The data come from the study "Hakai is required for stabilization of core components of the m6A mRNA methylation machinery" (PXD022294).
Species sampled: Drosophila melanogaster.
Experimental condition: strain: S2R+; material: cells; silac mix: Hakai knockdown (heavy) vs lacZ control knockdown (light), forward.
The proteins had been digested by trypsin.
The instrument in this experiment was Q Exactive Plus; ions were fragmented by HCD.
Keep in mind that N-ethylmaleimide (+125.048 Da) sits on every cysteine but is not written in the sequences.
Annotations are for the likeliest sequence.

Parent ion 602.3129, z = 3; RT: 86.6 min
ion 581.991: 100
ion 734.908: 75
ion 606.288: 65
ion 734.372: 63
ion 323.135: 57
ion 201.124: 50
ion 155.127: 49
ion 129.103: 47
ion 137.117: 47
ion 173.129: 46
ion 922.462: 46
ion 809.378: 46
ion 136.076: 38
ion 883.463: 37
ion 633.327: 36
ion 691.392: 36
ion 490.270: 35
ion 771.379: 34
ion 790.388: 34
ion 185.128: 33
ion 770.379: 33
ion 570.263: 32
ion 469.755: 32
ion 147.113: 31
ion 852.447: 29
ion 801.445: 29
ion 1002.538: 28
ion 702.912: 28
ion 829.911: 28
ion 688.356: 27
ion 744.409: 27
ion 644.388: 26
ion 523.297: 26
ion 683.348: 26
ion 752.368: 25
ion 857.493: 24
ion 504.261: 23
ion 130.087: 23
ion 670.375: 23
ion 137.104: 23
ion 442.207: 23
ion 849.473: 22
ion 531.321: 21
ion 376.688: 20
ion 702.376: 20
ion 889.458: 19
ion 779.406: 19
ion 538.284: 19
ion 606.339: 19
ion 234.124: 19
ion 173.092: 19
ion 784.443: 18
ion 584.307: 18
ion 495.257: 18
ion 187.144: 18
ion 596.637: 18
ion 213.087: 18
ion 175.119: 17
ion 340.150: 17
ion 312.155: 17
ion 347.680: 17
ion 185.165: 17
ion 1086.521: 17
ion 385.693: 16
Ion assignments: 147.113 (y1 +K) | 347.680 (y5++) | 809.378 (y6 +D) | 922.462 (y7 +L) | 442.207 (b3 +[Acetyl]-RNE) | 570.263 (b4 +Q) | 683.348 (b5 +L) | 770.379 (b6 +S) | 385.693 (b6++) | 883.463 (b7 +L) | 829.911 (b13++) | 129.103 (y1-H2O) | 130.087 (y1-NH3) | 752.368 (b6-H2O) | 376.688 (b6-H2O++) | 596.637 (precursor-NH3+++)
Leading candidate: [Acetyl]-RNEQLSLLDDRFEK
Estimated confidence: 65%
Runners-up: something else (35%)
Measured neutral mass: 1803.917 Da